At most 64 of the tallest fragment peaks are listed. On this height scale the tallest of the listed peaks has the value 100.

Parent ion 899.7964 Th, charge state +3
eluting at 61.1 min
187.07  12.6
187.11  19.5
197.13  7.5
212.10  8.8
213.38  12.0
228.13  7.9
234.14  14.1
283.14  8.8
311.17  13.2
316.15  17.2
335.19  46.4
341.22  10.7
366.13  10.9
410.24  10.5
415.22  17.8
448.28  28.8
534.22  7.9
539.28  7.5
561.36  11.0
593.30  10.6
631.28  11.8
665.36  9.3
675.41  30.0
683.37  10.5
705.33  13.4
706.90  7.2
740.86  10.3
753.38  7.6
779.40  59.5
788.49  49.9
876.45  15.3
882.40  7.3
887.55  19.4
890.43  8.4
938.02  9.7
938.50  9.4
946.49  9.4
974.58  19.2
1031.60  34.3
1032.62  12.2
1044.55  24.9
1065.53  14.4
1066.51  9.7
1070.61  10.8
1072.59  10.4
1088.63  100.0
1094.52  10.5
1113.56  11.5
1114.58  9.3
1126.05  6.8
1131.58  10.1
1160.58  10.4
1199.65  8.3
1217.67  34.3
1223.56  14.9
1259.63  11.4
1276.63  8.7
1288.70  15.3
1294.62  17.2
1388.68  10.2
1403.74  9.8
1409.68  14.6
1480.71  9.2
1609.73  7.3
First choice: SVEVIHNPPASYDAEGGSVLNIITSK
Confidence: confident, 99%
PTMs: none
Chemical formula: C118H189N31O41
Precursor error: +0.6 ppm
Matched intensity: 75%
Backbone bonds with an ion: 21 of 25
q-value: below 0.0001
Ions assigned:
187.07  internal DA
187.11  b2
212.10  internal NP
228.13  internal LN
234.14  y2
316.15  b3
335.19  y3
341.22  internal LNI
366.13  internal SYD
415.22  b4
448.28  y4
534.22  internal PASYD
561.36  y5
631.28  internal PPASYD
665.36  b6
675.41  y6
705.33  b13^2
740.86  b14^2
779.40  b7
788.49  y7
876.45  b8
887.55  y8
974.58  y9
1031.60  y10
1044.55  b10
1070.61  y11-H2O
1088.63  y11
1113.56  b11-H2O
1131.58  b11
1199.65  y12-H2O
1217.67  y12
1276.63  b12-H2O
1288.70  y13
1294.62  b12
1403.74  y14
1409.68  b13
1480.71  b14
1609.73  b15

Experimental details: This one is from Maribacter sp. MAR_2009_72. The study asks how particle-associated Maribacter strains degrade laminarin without a canonical polysaccharide utilization locus. Maribacter sp. MAR_2009_72 was grown on limiting casamino acids alone or with added laminarin, glucose or galactose, in triplicate cultures, and whole-cell proteomes were compared. Experimental condition: strain: MAR_2009_72 (DSM 29384); material: cells; medium: HaHa_100V with 0.3 g/L casamino acids; treatment: galactose; dose: 2 g/L; time: harvest at OD600 0.25. The sample was digested using trypsin. The fragmentation method was HCD, and the measurements were made on Q Exactive HF.